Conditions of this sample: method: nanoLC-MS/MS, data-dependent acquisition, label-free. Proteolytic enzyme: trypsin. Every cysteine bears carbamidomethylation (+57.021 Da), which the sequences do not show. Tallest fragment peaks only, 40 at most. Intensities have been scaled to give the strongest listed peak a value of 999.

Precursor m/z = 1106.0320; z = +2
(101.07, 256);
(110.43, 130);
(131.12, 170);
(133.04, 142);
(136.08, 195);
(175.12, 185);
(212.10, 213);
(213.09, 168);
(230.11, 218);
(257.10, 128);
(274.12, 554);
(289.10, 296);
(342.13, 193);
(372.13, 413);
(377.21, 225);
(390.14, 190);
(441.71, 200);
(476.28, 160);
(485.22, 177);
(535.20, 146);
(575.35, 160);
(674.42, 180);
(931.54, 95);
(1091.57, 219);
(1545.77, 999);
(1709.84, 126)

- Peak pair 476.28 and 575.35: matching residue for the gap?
  A difference of 99.07 is observed; it matches valine (V), residue mass 99.07.

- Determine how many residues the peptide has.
  Residues: 18.

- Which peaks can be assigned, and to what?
  175.12	y1 +R
377.21	y3 +TT
476.28	y4 +V
575.35	y5 +V
674.42	y6 +V
931.54	y8 +AW
1091.57	y9 +C
1545.77	y13
274.12	b2 +IC
485.22	b4-H2O
212.10	QT-H2O internal
213.09	PD internal
230.11	QT internal
289.10	CQ internal
342.13	PDE internal
372.13	CQT-H2O internal
390.14	CQT internal
101.07	imm. Q
133.04	imm. C(cam)
136.08	imm. Y

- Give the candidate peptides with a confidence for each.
  1) ICQTYPDEICAWVVVTTR, 0.99

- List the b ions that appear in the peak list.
  b2.